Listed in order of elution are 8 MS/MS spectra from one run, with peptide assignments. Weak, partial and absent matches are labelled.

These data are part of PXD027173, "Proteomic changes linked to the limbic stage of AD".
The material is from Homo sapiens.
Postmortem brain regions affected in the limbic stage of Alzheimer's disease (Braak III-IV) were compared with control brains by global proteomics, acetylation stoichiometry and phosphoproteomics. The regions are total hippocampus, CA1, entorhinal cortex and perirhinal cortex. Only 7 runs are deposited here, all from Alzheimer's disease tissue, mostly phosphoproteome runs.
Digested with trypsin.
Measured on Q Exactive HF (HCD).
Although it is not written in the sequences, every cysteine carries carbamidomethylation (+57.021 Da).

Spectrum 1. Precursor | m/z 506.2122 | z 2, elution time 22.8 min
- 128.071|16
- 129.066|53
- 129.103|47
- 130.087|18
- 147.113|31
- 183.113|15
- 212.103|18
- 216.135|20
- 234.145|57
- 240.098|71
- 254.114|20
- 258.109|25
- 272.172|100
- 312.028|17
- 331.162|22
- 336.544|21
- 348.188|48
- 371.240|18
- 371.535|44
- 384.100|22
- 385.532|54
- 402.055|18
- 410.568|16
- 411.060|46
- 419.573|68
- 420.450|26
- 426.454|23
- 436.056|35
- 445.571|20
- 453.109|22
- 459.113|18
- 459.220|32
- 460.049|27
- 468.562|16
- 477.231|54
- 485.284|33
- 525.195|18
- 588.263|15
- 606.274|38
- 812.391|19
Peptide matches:
1. EST(ph)ENVPR - 70%
2. ES(ph)TENVPR - 20%
Same sequence; the site is what is uncertain.
From protein: Pro-neuropeptide Y (NPY, P01303) | Neutral mass: 1010.410 Da
Peaks accounted for (top candidate): y2 272.17, y3 371.24, y4 485.28

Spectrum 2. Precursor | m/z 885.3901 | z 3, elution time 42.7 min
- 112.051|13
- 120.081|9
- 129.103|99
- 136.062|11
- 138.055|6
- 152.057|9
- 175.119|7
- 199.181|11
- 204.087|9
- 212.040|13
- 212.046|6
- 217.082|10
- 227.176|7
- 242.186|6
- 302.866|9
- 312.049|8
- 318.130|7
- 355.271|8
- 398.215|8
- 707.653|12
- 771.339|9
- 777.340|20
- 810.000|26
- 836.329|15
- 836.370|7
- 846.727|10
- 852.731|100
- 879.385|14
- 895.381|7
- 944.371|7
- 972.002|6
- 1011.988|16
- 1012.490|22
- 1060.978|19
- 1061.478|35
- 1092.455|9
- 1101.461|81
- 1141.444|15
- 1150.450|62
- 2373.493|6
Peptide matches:
1. LLKPGEEPSEYTDEEDT(ph)KDHNK - 25%
2. LLKPGEEPS(ph)EYTDEEDTKDHNK - 20%
3. LLKPGEEPSEYT(ph)DEEDTKDHNK - 15%
Same sequence; the site is what is uncertain.
Neutral mass: 2653.148 Da
Peaks accounted for (top candidate): y1-H2O 129.10, a2 199.18, int. SE 217.08, b2 227.18, int. LK 242.19, b3 355.27, y3 398.22, y20³⁺ 810.00, precursor-H3PO4³⁺ 852.73, precursor-H2O³⁺ 879.39, y15-H3PO4²⁺ 895.38, y15²⁺ 944.37, y19-H3PO4²⁺ 1101.46, y19-H2O²⁺ 1141.44, y19²⁺ 1150.45

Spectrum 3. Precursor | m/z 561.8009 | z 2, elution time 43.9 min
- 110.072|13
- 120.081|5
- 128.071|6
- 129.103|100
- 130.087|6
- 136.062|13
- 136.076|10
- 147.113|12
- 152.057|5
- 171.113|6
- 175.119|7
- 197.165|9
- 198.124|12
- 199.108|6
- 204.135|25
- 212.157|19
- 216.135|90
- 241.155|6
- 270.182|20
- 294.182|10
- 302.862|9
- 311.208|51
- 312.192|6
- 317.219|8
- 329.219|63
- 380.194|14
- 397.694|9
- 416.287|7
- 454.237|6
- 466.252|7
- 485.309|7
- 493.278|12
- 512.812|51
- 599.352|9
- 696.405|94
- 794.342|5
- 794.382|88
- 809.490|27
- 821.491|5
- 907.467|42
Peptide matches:
1. SKLPNS(ph)VLGK - 99%
Modified residues: phosphorylation on S6 | Elemental formula: C46H84N13O17P | Error: +2.4 ppm | Backbone bonds with an ion: 6 of 9 | Neutral mass: 1121.587 Da | Residues the ladder does not order: S1-K2, P4-S6
Peaks accounted for: y1-H2O 129.10, y1-NH3 130.09, y1 147.11, int. LG 171.11, b2-H2O 198.12, b2-NH3 199.11, y2 204.14, b2 216.14, int. VLG 270.18, b3-H2O 311.21, b3-NH3 312.19, y3 317.22, b3 329.22, y7²⁺ 397.69, y4 416.29, y8²⁺ 454.24, y5-H3PO4 485.31, precursor-H3PO4²⁺ 512.81, y6-H3PO4 599.35, y7-H3PO4 696.41, y7 794.38, y8-H3PO4 809.49, b8-H3PO4 821.49, y8 907.47

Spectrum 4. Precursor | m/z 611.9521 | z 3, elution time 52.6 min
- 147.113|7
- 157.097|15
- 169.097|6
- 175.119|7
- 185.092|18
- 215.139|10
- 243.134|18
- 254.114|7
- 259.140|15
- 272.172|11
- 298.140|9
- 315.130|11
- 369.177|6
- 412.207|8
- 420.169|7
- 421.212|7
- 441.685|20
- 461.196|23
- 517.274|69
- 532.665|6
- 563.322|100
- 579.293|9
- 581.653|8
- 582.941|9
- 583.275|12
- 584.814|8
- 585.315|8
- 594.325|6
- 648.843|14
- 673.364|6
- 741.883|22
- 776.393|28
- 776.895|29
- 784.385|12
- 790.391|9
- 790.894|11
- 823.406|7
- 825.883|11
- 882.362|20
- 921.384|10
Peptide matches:
1. SPS(ph)WQRPNQGVPSTGR - 90%
Modified residues: phosphorylation on S3 | Elemental formula: C74H117N26O27P | Error: +1.4 ppm | Backbone bonds with an ion: 8 of 15 | From protein: PDZ and LIM domain protein 5 (PDLIM5, Q96HC4) | Neutral mass: 1832.834 Da | Residues the ladder does not order: R6-Q9, G10-V11, P12-G15
Peaks accounted for: a2 157.10, y1 175.12, b2 185.09, b3-H3PO4 254.11, y5²⁺ 259.14, y5 517.27, precursor-H3PO4³⁺ 579.29, y15³⁺ 582.94, y15³⁺ 13C 583.28, y11²⁺ 584.81, y11²⁺ 13C 585.32, y12²⁺ 648.84, y7 673.36, y13²⁺ 741.88, y14-H3PO4²⁺ 776.39, y14-H3PO4²⁺ 13C 776.90

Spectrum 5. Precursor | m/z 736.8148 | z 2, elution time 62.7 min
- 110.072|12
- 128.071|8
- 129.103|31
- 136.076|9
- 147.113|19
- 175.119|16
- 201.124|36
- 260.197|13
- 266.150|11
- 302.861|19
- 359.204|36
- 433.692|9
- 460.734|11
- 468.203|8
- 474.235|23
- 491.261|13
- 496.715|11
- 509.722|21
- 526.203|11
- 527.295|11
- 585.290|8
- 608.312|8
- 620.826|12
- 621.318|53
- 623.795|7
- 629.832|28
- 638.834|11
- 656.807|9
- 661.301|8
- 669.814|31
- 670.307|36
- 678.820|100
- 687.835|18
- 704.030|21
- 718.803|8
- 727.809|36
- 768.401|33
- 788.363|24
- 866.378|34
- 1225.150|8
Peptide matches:
1. QPLTS(ph)PGSVS(ph)PSR - 95%
Modified residues: phosphorylation on S5 and phosphorylation on S10 | Elemental formula: C55H95N17O26P2 | Error: +2.8 ppm | Backbone bonds with an ion: 4 of 12 | From protein: Dematin (DMTN, Q08495) | Neutral mass: 1471.615 Da | Residues the ladder does not order: Q1-S5, P6-V9, P11-S12
Peaks accounted for: y1 175.12, y3 359.20, y8²⁺ 433.69, y9-H3PO4²⁺ 468.20, y4 526.20, y5-H3PO4 527.30, y12-H3PO4²⁺ 623.80, precursor-H2O²⁺ 727.81, y8-H3PO4 768.40, y8 866.38

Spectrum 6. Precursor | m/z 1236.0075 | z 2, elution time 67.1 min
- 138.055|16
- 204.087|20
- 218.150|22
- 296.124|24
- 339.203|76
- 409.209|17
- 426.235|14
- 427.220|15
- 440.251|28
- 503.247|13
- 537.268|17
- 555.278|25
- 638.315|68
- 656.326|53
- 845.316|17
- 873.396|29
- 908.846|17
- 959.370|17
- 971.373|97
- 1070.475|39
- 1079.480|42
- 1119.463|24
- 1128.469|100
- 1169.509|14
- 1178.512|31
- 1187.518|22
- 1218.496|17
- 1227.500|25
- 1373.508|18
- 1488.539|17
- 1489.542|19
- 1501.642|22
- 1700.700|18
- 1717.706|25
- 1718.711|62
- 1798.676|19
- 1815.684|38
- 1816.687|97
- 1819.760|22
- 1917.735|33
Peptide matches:
1. ESPLQTPTEDGSEEPGSETS(ph)DAK - 60%
2. ESPLQTPTEDGSEEPGSET(ph)SDAK - 25%
Same sequence; the site is what is uncertain.
From protein: Microtubule-associated protein tau (MAPT, P10636) | Neutral mass: 2470.000 Da
Peaks accounted for (top candidate): y2 218.15, b3-H2O 296.12, int. PLQ 339.20, b4-H2O 409.21, int. SPLQ 426.24, b4 427.22, int. PLQT 440.25, y5-H3PO4 503.25, b5-H2O 537.27, b5 555.28, b6-H2O 638.32, b6 656.33, y9-H3PO4 873.40, y9 971.37, y21-NH3²⁺ 1119.46, precursor-NH3²⁺ 1227.50, y13 1373.51, y14 1488.54, y14 13C 1489.54, y17-H3PO4 1717.71, y17 1815.68

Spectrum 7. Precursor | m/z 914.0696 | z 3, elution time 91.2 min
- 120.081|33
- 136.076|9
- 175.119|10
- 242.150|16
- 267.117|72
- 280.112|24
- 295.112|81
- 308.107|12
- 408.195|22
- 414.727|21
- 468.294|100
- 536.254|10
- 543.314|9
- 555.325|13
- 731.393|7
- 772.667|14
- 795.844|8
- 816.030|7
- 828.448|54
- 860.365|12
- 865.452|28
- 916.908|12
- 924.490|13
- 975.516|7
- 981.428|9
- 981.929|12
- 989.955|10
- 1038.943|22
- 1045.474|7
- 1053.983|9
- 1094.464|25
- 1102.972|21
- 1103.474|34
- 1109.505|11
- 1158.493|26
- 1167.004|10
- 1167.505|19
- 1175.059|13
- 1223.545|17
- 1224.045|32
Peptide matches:
1. MYLQQDELEEEEDERGPT(ph)PPVR - 90%
Modified residues: phosphorylation on T18 | Elemental formula: C112H175N30O46PS | Error: +4.9 ppm | Backbone bonds with an ion: 10 of 21 | From protein: Roundabout homolog 1 (ROBO1, Q9Y6N7) | Neutral mass: 2739.187 Da | Residues the ladder does not order: M1-Y2, E10-T18, P19-V21
Peaks accounted for: immonium Y 136.08, y1 175.12, int. LQ 242.15, a2 267.12, b2 295.11, b3 408.20, y4 468.29, b4 536.25, y13²⁺ 795.84, y20³⁺ 816.03, y14²⁺ 860.37, y15²⁺ 916.91, y16²⁺ 981.43, y16²⁺ 13C 981.93, y17-H3PO4²⁺ 989.96, y17²⁺ 1038.94, y18-H3PO4²⁺ 1053.98, y18-NH3²⁺ 1094.46, y18²⁺ 1102.97, y18²⁺ 13C 1103.47, y19-NH3²⁺ 1158.49, y19²⁺ 1167.00, y19²⁺ 13C 1167.51, y20²⁺ 1223.55, y20²⁺ 13C 1224.05

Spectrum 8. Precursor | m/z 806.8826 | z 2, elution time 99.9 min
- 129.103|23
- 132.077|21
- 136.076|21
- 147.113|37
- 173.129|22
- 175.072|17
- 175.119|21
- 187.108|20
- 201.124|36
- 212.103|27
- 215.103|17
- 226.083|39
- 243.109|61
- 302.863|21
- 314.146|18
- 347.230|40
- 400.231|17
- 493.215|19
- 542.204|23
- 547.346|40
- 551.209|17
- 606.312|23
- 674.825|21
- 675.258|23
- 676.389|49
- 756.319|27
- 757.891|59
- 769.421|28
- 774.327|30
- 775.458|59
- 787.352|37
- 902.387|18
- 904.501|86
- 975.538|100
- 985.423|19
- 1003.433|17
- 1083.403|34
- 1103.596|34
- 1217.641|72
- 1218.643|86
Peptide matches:
1. YTIGDIFVHS(ph)PQR - 70%
Neutral mass: 1611.751 Da
Peaks accounted for: immonium Y 136.08, y1 175.12, y3 400.23, y5-H3PO4 606.31, y11²⁺ 674.83, precursor-H3PO4²⁺ 757.89